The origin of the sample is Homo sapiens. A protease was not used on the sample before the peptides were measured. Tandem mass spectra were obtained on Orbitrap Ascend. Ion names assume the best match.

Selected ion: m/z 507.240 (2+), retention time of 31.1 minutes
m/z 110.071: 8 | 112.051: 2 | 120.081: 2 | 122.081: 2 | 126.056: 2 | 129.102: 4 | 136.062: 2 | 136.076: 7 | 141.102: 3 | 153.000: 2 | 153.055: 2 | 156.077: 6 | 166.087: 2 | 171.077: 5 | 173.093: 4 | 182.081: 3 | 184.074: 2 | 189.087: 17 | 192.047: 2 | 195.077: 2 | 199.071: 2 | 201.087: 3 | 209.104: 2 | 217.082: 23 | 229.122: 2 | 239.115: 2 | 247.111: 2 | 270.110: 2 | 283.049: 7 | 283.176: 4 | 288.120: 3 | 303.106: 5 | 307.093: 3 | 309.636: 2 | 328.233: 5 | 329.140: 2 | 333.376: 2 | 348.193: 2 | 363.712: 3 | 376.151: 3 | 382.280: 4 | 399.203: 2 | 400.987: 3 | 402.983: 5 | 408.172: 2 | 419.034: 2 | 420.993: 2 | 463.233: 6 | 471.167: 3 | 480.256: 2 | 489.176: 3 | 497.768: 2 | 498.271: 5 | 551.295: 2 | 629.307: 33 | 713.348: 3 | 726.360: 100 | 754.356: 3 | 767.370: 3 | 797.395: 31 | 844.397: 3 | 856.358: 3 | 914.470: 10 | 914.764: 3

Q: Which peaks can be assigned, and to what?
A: [(173.09, "EA-CO internal"), (189.09, "a2"), (199.07, "b2-H2O"), (201.09, "EA internal"), (217.08, "b2"), (247.11, "y2"), (270.11, "b3-H2O"), (288.12, "b3"), (376.15, "y3"), (399.20, "y7++"), (480.26, "PPRE internal"), (629.31, "y5"), (726.36, "y6"), (767.37, "b7"), (797.40, "y7")]

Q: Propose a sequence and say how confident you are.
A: SEAPPREPM
Certainty: 99%

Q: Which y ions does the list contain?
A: y2, y3, y5, y6 and y7.

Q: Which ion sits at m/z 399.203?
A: The peak at m/z 399.203 is y7++: the last 7 residues (APPREPM), charge 2+.

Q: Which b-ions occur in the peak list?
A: b2, b3 and b7.

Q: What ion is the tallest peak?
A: You are looking at y6 at m/z 726.360, which corresponds to the last 6 residues (PPREPM), charge 1+.